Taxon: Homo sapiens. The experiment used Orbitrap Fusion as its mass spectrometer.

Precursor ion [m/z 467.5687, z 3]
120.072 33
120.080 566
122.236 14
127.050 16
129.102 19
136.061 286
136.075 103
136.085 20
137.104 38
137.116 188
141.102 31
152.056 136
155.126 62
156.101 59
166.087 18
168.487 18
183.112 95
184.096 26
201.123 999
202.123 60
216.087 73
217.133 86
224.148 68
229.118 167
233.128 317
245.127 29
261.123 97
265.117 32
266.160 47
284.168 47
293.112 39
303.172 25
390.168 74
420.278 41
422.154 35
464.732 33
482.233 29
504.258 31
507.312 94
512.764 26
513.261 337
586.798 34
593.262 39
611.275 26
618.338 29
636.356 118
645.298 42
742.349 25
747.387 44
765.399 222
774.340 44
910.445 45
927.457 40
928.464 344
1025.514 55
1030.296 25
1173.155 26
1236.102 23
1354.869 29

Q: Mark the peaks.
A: 155.126 y1 | 284.168 y2 | 420.278 y3 | 507.312 y4 | 636.356 y5 | 765.399 y6 | 928.464 y7 | 464.732 y7^2 | 1025.514 y8 | 513.261 y8^2 | 586.798 y9^2 | 229.118 b2 | 137.116 y1-H2O | 266.160 y2-H2O | 618.338 y5-H2O | 747.387 y6-H2O | 910.445 y7-H2O | 504.258 y8-H2O^2 | 201.123 a2 | 217.133 int FP-CO | 224.148 int SK[Label:13C(6)15N(2)] | 233.128 int PY-CO | 245.127 int FP | 261.123 int PY | 265.117 int YE-CO | 293.112 int YE | 390.168 int PYE | 422.154 int YEE | 482.233 int EESK[Label:13C(6)15N(2)] | 742.349 int PYEESK[Label:13C(6)15N(2)] | 120.080 immonium F | 136.075 immonium Y | 202.123 a2+i

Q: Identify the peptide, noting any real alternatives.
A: DLFPYEESK[Label:13C(6)15N(2)]EK[Label:13C(6)15N(2)]
P(correct): 99%